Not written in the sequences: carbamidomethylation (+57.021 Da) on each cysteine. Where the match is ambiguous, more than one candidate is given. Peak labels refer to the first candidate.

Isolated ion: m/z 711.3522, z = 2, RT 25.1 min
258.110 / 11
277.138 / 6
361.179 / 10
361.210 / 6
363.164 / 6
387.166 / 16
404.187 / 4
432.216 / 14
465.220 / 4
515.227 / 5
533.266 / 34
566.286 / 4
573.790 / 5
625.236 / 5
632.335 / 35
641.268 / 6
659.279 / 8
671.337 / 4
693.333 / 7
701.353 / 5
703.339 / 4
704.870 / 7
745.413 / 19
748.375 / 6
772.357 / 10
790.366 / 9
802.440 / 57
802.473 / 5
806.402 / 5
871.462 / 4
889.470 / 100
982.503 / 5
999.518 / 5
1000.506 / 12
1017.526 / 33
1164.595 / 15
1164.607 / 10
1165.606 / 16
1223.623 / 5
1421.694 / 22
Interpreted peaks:
361.179	y3 +GER
432.216	y4 +A
533.266	y5 +T
632.335	y6 +V
745.413	y7 +L
802.440	y8 +G
889.470	y9 +S
1017.526	y10 +Q
1164.595	y11 +F
258.110	b2 +EQ
790.366	b7
871.462	y9-H2O
999.518	y10-H2O
1000.506	y10-NH3
573.790	y11-H2O^2+
387.166	b3-H2O
515.227	b4-H2O
659.279	b6-H2O
772.357	b7-H2O
1421.694	prec
363.164	internal FQS
1165.606	y11 isotope
Leading candidate: EQFQSGLVTAGER
Confidence: near certain
Error: -3.4 ppm | Matched intensity: 82% | Cleavages seen: 9 of 12 | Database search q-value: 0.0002 | Peptide ends: one end was not made by the enzyme

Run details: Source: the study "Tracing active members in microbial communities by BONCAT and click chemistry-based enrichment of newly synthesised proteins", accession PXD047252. Species in the dataset: Saccharomyces cerevisiae and Escherichia coli str. K-12 substr. W3110. Experimental condition: extract: newly synthesised protein eluate (amino acid-blocked streptavidin beads). Protein digestion was performed with trypsin. Instrument used: Bruker Daltonics timsTOF series.